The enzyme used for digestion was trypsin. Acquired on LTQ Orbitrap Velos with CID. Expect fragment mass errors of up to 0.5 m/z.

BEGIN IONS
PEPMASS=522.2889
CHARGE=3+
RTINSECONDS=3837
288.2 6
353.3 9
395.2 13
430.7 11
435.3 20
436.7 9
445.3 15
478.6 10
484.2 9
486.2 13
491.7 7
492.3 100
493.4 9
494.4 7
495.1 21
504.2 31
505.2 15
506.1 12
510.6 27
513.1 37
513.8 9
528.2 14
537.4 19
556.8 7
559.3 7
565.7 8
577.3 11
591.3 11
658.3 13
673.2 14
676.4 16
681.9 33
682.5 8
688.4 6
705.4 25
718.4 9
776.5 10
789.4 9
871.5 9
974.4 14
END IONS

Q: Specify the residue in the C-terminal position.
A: Arginine, i.e. R.

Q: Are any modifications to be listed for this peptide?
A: No modification to report.

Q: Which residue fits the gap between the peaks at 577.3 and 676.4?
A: A gap of 99.1 fits valine (V), residue mass 99.1.

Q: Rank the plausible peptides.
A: AMSSTVVLANVGFLR, probability 99%

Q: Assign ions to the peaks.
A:
mz,ion
288.2,y2
353.3,y6^2
395.2,b8^2
430.7,b9^2
435.3,y3
445.3,y8^2
492.3,y4
493.4,y4 13C
495.1,y9^2
537.4,b11^2
556.8,b12-H2O^2
559.3,b6-H2O
565.7,b12^2
577.3,b6
591.3,y5
658.3,b7-H2O
676.4,b7
681.9,y13^2
688.4,y6-NH3
705.4,y6
776.5,y7
789.4,b8
974.4,b10

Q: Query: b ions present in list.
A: b6, b7, b8, b9, b10, b11 and b12.